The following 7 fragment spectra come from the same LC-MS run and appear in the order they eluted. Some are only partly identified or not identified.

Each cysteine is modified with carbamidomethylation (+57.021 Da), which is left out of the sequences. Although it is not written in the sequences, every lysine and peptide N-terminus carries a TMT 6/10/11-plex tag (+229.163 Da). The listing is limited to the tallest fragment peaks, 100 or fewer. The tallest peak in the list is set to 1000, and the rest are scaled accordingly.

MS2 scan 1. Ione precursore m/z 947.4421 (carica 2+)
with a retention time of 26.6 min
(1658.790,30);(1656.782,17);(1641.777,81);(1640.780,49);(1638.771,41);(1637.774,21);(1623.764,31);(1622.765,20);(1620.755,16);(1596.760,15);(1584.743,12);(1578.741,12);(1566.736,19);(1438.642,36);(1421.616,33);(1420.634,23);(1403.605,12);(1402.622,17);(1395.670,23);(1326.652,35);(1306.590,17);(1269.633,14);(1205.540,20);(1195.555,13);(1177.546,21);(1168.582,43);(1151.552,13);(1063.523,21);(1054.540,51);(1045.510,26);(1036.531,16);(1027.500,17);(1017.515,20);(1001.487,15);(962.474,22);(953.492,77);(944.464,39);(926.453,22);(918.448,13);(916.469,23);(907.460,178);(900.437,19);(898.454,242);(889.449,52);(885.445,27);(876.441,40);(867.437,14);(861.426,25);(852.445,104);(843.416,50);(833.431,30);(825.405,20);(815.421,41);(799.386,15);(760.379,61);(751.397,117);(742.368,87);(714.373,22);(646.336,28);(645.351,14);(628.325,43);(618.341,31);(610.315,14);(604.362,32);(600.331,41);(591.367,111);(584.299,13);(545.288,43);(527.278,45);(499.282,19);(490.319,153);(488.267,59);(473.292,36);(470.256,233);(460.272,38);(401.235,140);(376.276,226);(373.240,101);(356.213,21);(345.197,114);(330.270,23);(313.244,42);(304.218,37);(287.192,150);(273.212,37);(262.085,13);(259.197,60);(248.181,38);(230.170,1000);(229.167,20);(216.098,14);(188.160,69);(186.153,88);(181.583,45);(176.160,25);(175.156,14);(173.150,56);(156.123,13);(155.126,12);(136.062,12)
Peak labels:
ion	m/z
TN internal	216.098
intact tag	230.170
a1	259.197
TC internal	262.085
b1	287.192
a2	373.240
y1	376.276
b2	401.235
b3-H3PO4	470.256
y2-NH3	473.292
y2	490.319
b4-H3PO4	527.278
y3	591.367
b5-H3PO4	628.325
b6-H3PO4	742.368
y4	751.397
b7-H3PO4	843.416
y5	852.445
precursor-H3PO4^2	898.454
b8-H3PO4	944.464
y6	953.492
y7-H2O	1036.531
b9-H3PO4	1045.510
y7	1054.540
y8-NH3	1151.552
y8	1168.582
b10-H3PO4	1205.540
y9	1269.633
b11-H3PO4	1306.590
y10	1326.652
y11-H3PO4	1395.670
b12-H3PO4	1420.634
Assignment: GNS[+79.9663]GTNTTTCTNK
Confidence: 60%
Could also be: GNSGT[+79.9663]NTTTCTNK (prob. 35%); GNSGTNT[+79.9663]TTCTNK (prob. 5%)

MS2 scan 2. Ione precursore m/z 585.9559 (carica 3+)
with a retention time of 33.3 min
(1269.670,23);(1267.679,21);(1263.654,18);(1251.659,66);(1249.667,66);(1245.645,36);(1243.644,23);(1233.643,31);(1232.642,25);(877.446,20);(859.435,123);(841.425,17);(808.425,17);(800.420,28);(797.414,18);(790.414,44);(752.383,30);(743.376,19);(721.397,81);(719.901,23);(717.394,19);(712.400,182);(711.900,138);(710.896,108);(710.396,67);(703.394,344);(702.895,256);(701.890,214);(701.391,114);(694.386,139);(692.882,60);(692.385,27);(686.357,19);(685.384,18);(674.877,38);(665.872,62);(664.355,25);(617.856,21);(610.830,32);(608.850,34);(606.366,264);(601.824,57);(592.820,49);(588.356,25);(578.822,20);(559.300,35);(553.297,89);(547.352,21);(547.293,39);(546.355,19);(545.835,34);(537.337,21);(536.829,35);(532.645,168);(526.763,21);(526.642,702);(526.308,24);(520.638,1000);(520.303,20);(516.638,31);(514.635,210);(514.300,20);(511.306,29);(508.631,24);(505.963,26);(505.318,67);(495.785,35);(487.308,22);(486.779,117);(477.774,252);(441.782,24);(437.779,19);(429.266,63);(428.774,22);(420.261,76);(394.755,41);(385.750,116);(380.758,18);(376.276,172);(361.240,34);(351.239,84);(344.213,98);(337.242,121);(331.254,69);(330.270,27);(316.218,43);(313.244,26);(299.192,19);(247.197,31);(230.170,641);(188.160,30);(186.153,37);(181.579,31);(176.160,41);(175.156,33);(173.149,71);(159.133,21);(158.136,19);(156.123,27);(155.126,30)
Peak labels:
ion	m/z
intact tag	230.170
a1	316.218
b1	344.213
b2^2	351.239
y1	376.276
b3-H3PO4^2	385.750
y2-H2O	487.308
y2	505.318
b5-H3PO4^2	526.763
precursor-H3PO4^3	553.297
y3-H2O	588.356
y3	606.366
y4	721.397
y5-H3PO4	790.414
Assignment: NKS[+79.9663]S[+79.9663]DTEK
Confidence: 95%
Could also be: none

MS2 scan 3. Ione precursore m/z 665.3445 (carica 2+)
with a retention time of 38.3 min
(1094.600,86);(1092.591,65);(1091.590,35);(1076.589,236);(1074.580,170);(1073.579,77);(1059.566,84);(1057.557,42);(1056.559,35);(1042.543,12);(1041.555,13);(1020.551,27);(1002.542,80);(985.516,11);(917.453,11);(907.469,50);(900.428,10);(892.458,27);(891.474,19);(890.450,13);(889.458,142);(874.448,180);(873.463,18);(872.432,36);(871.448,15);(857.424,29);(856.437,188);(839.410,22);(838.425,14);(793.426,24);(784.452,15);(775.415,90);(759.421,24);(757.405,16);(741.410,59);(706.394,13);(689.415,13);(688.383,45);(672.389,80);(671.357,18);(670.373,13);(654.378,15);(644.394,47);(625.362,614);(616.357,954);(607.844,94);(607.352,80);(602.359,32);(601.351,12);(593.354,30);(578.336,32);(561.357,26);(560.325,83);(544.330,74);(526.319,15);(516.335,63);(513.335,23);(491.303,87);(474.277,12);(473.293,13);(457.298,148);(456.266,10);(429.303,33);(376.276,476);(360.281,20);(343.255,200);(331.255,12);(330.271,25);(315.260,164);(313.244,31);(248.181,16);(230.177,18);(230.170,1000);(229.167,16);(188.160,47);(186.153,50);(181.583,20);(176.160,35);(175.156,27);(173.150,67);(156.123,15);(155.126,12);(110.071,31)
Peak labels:
ion	m/z
intact tag	230.170
a1	315.260
b1	343.255
y1	376.276
a2	429.303
b2	457.298
y2-H2O	473.293
y2-NH3	474.277
y2	491.303
a3	516.335
b3-H2O	526.319
b3	544.330
y3-H3PO4	560.325
precursor-H3PO4^2	616.357
a4	644.394
b4-H2O	654.378
b4	672.389
y4-H3PO4	688.383
b5-H3PO4	741.410
y5-H3PO4	775.415
b6-H3PO4	856.437
y6-H3PO4	889.458
Assignment: LNSQS[+79.9663]DK
Confidence: 50%
Could also be: INSQS[+79.9663]DK (prob. 45%)

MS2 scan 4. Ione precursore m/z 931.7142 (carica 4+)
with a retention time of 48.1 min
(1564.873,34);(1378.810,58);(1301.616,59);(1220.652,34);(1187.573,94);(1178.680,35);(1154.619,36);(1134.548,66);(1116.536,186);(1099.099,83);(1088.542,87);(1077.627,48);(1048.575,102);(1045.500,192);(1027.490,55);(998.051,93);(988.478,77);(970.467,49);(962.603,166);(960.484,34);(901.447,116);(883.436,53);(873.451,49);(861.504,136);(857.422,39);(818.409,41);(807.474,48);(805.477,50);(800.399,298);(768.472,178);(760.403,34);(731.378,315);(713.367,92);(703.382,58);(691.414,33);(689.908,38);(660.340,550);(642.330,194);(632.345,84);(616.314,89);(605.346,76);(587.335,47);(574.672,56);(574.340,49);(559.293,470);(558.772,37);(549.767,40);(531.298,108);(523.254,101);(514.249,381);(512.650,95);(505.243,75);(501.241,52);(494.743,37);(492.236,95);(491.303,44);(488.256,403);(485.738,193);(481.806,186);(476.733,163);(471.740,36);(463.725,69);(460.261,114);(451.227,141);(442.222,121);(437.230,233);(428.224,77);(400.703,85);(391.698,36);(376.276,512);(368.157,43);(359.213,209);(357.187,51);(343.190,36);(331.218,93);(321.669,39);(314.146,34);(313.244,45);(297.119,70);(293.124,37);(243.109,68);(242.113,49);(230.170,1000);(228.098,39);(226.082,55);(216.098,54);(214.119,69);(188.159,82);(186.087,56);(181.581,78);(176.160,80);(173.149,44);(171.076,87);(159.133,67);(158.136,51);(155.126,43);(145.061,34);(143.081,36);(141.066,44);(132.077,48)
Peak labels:
ion	m/z
AA internal	143.081
SG internal	145.061
AN internal	186.087
SGA internal	216.098
intact tag	230.170
NQ internal	243.109
ANQ internal	314.146
a1	331.218
b1	359.213
y1	376.276
a2	460.261
y4^2	481.806
b2	488.256
y2	491.303
y7^3	512.650
a3	531.298
b3	559.293
DKT internal	574.340
y9^3	574.672
y3-H2O	587.335
y3	605.346
a4	632.345
b4-H2O	642.330
b4	660.340
a5	703.382
b5-H2O	713.367
b5	731.378
y7^2	768.472
b6-H2O	800.399
b6	818.409
y9^2	861.504
b7-H3PO4	901.447
y4	962.603
b8-H3PO4	988.478
y12^2	998.051
b9-H3PO4	1045.500
y13^2	1048.575
y5	1077.627
y14^2	1099.099
b10-H3PO4	1116.536
y15-NH3^2	1154.619
y6	1178.680
b11-H3PO4	1187.573
b12-H3PO4	1301.616
Assignment: EEATAST[+79.9663]SGAANQTTGTDADKTDKNDK
Confidence: 45%
Could also be: EEATAS[+79.9663]TSGAANQTTGTDADKTDKNDK (prob. 40%); EEATASTS[+79.9663]GAANQTTGTDADKTDKNDK (prob. 15%)

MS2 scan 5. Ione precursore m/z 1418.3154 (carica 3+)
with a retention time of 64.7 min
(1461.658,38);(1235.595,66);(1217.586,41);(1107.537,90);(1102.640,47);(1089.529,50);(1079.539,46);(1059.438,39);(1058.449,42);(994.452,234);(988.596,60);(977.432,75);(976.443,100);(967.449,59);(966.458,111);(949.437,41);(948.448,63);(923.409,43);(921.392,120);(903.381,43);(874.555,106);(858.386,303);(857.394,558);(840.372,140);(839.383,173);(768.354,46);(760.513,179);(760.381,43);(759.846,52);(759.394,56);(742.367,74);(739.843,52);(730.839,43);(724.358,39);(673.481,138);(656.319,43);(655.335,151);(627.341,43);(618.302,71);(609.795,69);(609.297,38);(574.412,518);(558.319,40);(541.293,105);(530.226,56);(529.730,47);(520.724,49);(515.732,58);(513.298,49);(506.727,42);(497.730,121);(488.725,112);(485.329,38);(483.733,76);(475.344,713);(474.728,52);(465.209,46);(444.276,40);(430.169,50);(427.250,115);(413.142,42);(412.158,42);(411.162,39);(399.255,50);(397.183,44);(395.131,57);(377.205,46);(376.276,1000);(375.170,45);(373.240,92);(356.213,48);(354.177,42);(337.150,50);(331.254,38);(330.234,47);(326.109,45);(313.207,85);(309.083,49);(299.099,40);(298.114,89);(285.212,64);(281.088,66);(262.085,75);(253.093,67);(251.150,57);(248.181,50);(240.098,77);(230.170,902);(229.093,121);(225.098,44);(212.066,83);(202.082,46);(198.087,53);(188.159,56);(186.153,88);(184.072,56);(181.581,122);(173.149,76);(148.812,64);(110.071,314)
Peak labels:
ion	m/z
immonium H	110.071
intact tag	230.170
M[+15.9949]NL internal	375.170
y1	376.276
b1	377.205
LNS[+79.9663] internal	395.131
b2-CH4SO	427.250
NNNS internal	430.169
y2	475.344
b7-H2O^2	520.724
b7^2	529.730
b3-CH4SO	541.293
y3	574.412
b4-CH4SO	655.335
y4	673.481
b5-CH4SO	742.367
y5	760.513
b6-CH4SO	857.394
y6	874.555
b6-H2O	903.381
b6	921.392
y7	988.596
b7-CH4SO	994.452
b7	1058.449
y8	1102.640
b8-CH4SO	1107.537
b9-CH4SO	1235.595
Assignment: M[+15.9949]NNNSDHLQQNGVM[+15.9949]NLNS[+79.9663]NNVENNNNNNSVVVK
Confidence: 90%
Could also be: none

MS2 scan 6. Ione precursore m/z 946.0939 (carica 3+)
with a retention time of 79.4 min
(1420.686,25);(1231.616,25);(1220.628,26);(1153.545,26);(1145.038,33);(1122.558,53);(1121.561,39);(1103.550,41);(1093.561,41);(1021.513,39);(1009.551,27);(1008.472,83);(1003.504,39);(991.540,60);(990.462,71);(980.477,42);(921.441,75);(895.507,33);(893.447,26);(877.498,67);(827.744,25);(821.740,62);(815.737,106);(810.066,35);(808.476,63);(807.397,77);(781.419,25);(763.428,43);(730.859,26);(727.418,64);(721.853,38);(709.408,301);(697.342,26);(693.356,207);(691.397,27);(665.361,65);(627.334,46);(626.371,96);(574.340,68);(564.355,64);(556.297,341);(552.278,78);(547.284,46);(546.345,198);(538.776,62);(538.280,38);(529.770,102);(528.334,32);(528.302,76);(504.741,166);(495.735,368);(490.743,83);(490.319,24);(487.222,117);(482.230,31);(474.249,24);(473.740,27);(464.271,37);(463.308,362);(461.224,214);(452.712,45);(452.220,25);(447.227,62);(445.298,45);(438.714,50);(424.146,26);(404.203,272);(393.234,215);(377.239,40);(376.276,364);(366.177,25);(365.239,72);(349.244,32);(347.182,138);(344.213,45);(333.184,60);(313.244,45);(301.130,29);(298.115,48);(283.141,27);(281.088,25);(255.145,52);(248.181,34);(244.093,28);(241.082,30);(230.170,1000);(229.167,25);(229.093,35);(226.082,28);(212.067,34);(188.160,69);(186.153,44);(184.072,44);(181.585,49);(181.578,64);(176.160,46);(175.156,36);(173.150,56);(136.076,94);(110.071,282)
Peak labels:
ion	m/z
immonium H	110.071
immonium Y	136.076
NN internal	229.093
intact tag	230.170
DQ internal	244.093
S[+79.9663]I internal	281.088
YH internal	301.130
b3^2	347.182
a1	365.239
y1	376.276
b1	393.234
b4^2	404.203
y2-H2O	445.298
b5-H2O^2	452.220
b5-NH3^2	452.712
b5^2	461.224
y2	463.308
b6-H3PO4^2	495.735
a2	528.302
y3-H2O	546.345
b7-H3PO4^2	552.278
b2	556.297
y3	564.355
a3	665.361
b3	693.356
y4-H2O	709.408
y4	727.418
b4	807.397
y5-H2O	808.476
a5	893.447
y6-H3PO4	895.507
b5	921.441
b6-H3PO4	990.462
y7-H3PO4	1009.551
b7-H3PO4	1103.550
Assignment: YYHNNS[+79.9663]IVGDQENS[+79.9663]VYTSK
Confidence: 98%
Could also be: none

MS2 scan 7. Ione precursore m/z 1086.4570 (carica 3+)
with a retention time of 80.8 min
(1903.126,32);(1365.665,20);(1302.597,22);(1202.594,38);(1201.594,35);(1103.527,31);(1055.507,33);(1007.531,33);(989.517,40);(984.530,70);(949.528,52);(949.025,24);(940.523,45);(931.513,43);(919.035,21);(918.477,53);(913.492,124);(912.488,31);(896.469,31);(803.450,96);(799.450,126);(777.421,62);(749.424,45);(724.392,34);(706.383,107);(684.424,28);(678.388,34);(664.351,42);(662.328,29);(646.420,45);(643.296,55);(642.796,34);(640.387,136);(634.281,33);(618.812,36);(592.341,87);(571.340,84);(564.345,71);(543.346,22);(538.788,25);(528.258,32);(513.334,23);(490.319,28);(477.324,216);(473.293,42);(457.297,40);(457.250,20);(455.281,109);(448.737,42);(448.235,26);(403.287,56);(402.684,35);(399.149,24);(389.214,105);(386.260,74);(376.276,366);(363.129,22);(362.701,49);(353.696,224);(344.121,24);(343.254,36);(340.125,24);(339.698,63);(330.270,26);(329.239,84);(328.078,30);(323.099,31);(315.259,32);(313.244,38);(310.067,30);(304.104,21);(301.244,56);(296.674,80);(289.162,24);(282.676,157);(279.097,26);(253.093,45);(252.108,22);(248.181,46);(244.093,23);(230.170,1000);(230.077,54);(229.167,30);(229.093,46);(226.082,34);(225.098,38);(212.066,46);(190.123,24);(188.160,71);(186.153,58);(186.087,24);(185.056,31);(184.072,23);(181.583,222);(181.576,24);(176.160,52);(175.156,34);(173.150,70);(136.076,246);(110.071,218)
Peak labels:
ion	m/z
immonium H	110.071
immonium Y	136.076
intact tag	230.170
b4-H3PO4^2	296.674
a1	301.244
b1	329.239
b5-H3PO4^2	353.696
y1	376.276
b2	386.260
b6-H3PO4^2	389.214
b5^2	402.684
b3-H3PO4	455.281
y2	477.324
b8-H3PO4^2	528.258
b4-H3PO4	592.341
y3	640.387
b10-H3PO4^2	642.796
b5-H3PO4	706.383
b6-H3PO4	777.421
y4	803.450
y5	918.477
b8-H3PO4	1055.507
y8-H3PO4	1201.594
y8-H3PO4 13C	1202.594
Assignment: VGS[+79.9663]HNAYDNDQNNGYVS[+79.9663]DDYYTK
Confidence: 80%
Could also be: VGS[+79.9663]HNAYDNDQNNGY[+79.9663]VSDDYYTK (prob. 20%)

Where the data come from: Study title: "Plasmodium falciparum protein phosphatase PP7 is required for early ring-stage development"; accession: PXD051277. organism=Plasmodium falciparum 3D7. Conditions of this sample: strain: 3D7 DiCre PP7-HA:loxP; material: schizonts (saponin-lysed parasite pellet); medium: RPMI 1640 with Albumax II in human erythrocytes; extract: SMOAC phosphopeptide enrichment, basic reversed-phase fractionation; tmt channels: vehicle (DMSO) vs rapamycin-induced PP7 disruption, 5 each; fraction: fraction 4. Proteolysis was carried out with trypsin. Fragmentation by HCD; spectra measured on Orbitrap Eclipse.